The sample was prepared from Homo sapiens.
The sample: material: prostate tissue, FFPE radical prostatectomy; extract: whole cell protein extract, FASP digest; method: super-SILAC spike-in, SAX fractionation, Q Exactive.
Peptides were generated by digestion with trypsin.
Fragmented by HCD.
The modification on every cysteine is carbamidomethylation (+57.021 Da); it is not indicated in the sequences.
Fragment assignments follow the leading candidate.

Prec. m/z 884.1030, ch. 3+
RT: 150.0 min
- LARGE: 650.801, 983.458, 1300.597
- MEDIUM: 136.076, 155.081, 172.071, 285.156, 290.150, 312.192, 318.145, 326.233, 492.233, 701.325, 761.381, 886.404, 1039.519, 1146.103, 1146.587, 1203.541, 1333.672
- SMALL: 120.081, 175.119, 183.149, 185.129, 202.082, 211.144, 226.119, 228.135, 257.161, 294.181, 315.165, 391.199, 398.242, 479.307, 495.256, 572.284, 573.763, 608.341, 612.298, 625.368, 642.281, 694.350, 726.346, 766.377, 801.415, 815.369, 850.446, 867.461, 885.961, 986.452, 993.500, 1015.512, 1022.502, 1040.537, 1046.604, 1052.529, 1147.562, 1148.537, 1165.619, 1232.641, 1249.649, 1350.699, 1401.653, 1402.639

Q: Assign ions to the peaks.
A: y8 at 983.458, y11 at 1300.597, y11(2+) at 650.801, int PG at 155.081, int PGY at 318.145, y8(2+) at 492.233, Imm-Y at 136.076, b3 at 285.156, y10 at 1203.541, y5 at 701.325, b11 at 1039.519, b2 at 172.071, int PLT at 312.192, y7 at 886.404, b14-NH3 at 1333.672, y4 at 572.284, b5-NH3 at 495.256, y9(2+) at 573.763, y6 at 815.369, int PL-CO at 183.149, b6-NH3 at 608.341, b6 at 625.368, int PL at 211.144, b14 at 1350.699, y12 at 1401.653, b9-NH3 at 850.446, b4 at 398.242, y1 at 175.119, b9 at 867.461, a3 at 257.161, int NI at 228.135, int PLT-H2O at 294.181, b13 at 1249.649

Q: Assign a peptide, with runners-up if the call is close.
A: GNILNLNGAGDPLTPGYPANEYAYR (confidence 99%)

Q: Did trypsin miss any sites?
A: Zero.

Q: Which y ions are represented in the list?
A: y1, y4, y5, y6, y7, y8, y9, y10, y11 and y12.